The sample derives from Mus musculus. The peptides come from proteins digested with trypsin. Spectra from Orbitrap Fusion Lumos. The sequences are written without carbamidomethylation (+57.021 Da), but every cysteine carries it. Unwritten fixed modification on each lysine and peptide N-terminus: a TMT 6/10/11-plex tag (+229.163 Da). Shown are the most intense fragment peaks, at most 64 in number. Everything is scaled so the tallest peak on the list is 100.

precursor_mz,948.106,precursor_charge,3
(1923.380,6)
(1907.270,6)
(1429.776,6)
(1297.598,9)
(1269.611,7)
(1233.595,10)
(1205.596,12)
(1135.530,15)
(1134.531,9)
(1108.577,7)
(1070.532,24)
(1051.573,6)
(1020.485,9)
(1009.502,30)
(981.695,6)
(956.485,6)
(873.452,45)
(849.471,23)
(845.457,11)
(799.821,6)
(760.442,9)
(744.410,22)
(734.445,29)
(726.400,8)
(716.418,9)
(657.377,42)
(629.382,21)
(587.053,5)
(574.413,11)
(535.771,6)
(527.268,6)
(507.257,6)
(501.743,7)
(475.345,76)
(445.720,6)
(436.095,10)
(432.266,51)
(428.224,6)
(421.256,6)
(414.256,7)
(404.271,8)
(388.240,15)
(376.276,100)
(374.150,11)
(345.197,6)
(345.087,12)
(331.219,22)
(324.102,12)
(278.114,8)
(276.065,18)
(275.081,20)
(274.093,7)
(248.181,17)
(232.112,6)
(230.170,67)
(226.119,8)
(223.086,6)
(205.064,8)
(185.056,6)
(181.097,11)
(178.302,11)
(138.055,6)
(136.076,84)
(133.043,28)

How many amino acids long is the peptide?
It has 20 residues.

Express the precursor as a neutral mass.
That works out to 2841.296 Da: (m/z − 1.00728) × 3.

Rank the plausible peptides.
  TTPQSEM[Oxidation]GGYYCNVCDCVVK 99%

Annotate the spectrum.
| m/z | ion |
|---|---|
| 133.043 | immonium C(cam) |
| 136.076 | immonium Y |
| 205.064 | int. M[Oxidation]G |
| 226.119 | int. PQ |
| 230.170 | cleaved tag |
| 275.081 | int. CN |
| 276.065 | int. CD |
| 278.114 | int. GGY |
| 324.102 | int. YC |
| 331.219 | b1 |
| 374.150 | int. CNV |
| 376.276 | y1 |
| 404.271 | a2 |
| 414.256 | b2-H2O |
| 432.266 | b2 |
| 436.095 | int. CDC |
| 475.345 | y2 |
| 574.413 | y3 |
| 629.382 | a4 |
| 657.377 | b4 |
| 716.418 | a5 |
| 726.400 | b5-H2O |
| 734.445 | y4 |
| 744.410 | b5 |
| 845.457 | a6 |
| 849.471 | y5 |
| 873.452 | b6 |
| 956.485 | b7-CH4SO |
| 1009.502 | y6 |
| 1020.485 | b7 |
| 1070.532 | b9-CH4SO |
| 1108.577 | y7 |
| 1134.531 | b9 |
| 1205.596 | y8-NH3 |
| 1233.595 | b10-CH4SO |
| 1297.598 | b10 |

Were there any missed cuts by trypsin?
No, none.